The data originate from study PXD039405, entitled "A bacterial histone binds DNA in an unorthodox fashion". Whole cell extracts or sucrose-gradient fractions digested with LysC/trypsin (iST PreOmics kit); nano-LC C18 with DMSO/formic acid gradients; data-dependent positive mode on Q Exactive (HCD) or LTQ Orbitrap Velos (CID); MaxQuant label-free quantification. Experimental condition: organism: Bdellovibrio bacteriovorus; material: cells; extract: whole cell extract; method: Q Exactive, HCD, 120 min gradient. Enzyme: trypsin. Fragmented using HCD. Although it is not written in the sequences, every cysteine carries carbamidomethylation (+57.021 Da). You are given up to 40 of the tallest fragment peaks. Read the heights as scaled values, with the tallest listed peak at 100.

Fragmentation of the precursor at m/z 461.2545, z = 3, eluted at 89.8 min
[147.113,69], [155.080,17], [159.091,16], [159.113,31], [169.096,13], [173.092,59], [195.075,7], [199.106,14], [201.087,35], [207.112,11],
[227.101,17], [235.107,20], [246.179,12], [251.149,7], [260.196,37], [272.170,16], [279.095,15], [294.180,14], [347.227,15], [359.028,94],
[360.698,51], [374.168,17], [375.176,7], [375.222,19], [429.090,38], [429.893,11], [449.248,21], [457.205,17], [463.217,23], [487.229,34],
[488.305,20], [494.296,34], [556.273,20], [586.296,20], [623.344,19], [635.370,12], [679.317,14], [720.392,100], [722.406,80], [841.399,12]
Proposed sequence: NPTLHVPEFTVK
Estimated probability: 99%
PTMs: none | Backbone bonds with an ion: 6 of 11 | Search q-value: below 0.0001 | From protein: Methionine ABC transporter ATP-binding protein (B9G79_13110, A0A1Z3NAD5) | Position in protein: 21-32 | Protein's organism: Bdellovibrio bacteriovorus | Residues whose order the peaks leave open: N1-V6
Ion assignments: 720.392 y6+, 147.113 y1+, 360.698 y6++, 494.296 y4+, 449.248 int. PTLH, 623.344 y5+, 374.168 int. PEF, 347.227 y3+, 246.179 y2+, 195.075 b2-NH3+